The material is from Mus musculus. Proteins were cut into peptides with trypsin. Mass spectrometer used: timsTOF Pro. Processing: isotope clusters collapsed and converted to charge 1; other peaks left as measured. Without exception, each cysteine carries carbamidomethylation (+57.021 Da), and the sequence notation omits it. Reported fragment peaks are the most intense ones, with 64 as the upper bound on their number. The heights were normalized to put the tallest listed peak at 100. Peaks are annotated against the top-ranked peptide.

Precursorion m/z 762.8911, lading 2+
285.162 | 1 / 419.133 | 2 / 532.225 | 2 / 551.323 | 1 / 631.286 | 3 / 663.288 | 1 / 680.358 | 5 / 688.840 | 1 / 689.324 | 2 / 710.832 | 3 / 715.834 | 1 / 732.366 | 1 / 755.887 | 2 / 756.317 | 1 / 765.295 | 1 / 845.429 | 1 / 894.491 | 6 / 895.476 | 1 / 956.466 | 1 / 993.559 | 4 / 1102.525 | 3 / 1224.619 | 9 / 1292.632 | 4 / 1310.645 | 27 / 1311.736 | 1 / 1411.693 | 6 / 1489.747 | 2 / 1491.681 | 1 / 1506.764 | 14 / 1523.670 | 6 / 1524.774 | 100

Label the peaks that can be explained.
b5 = 532.225, y4 = 551.323, b6 = 631.286, y5 = 680.358, b7 = 845.429, y6 = 894.491, y7 = 993.559, b9 = 1102.525, y10-18 = 1292.632, y10 = 1310.645, y11 = 1411.693, parent = 1524.774

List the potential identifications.
LTSDDVK[hydroxyisobutyryl]EQIYK
Certainty: 0.90

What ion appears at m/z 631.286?
m/z 631.286 is assigned as b6, that is, the first 6 residues (LTSDDV), charge 1+.

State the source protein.
Small ribosomal subunit protein uS15 (Rps13, P62301), residues 28 to 39.

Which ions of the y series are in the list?
y4, y5, y6, y7, y10 and y11.

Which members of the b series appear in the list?
b5, b6, b7 and b9.